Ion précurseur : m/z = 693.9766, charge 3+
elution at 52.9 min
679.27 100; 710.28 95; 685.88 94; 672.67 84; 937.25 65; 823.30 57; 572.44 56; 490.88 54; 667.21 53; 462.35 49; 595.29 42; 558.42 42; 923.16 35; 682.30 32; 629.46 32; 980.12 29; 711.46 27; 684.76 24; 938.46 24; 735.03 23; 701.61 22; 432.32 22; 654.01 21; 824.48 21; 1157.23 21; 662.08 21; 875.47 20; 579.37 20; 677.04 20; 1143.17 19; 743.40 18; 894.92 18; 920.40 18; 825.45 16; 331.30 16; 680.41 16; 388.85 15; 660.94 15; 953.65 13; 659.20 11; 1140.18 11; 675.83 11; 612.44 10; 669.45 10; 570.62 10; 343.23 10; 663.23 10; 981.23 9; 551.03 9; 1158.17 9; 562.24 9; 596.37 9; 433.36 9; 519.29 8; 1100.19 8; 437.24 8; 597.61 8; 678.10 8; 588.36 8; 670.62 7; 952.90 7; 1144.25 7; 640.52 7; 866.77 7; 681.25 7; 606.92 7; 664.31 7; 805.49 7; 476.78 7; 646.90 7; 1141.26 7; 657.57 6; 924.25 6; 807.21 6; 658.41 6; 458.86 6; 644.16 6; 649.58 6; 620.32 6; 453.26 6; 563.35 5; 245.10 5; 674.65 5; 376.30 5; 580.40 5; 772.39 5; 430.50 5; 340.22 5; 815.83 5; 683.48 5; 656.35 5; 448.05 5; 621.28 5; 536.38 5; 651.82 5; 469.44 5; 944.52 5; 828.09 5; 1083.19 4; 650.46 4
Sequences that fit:
- [TMT6plex]-C[Carbamidomethyl]EC[Carbamidomethyl]PM[Oxidation]GYNLDYTGVR: near certain
Theoretical neutral mass: 2078.9063 Da; Explained intensity: 49%; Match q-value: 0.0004; Protein match: Fibrillin-2 (FBN2, P35556); Residues: 2196-2210; Taxon: Homo sapiens; Measured neutral mass: 2078.908 Da; Residues whose order the peaks leave open: C1-E2, P4-M5, G13-V14
Peak assignments: 679.27 = b(3); 710.28 = y(6); 685.88 = b(9)^2; 937.25 = y(8); 823.30 = y(7); 572.44 = b(7)^2; 595.29 = y(5); 923.16 = b(5); 629.46 = b(8)^2; 980.12 = b(6); 711.46 = y(6) 13C; 701.61 = y(12)^2; 432.32 = y(4); 824.48 = y(7) 13C; 875.47 = b(12)^2; 579.37 = y(10)^2; 1143.17 = b(7); 743.40 = b(10)^2; 894.92 = b(13)-H2O^2; 680.41 = b(3) 13C; 953.65 = b(14)^2; 981.23 = b(6) 13C; 551.03 = y(9)^2; 596.37 = y(5) 13C; 433.36 = y(4) 13C; 519.29 = b(2); 1144.25 = b(7) 13C; 924.25 = b(5) 13C

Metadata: In terms of species, the sample is from Homo sapiens. The peptides come from proteins digested with trypsin. The spectra come from Orbitrap Fusion, and fragmentation was by CID. MS2 resolution: low (0.5 m/z tolerance).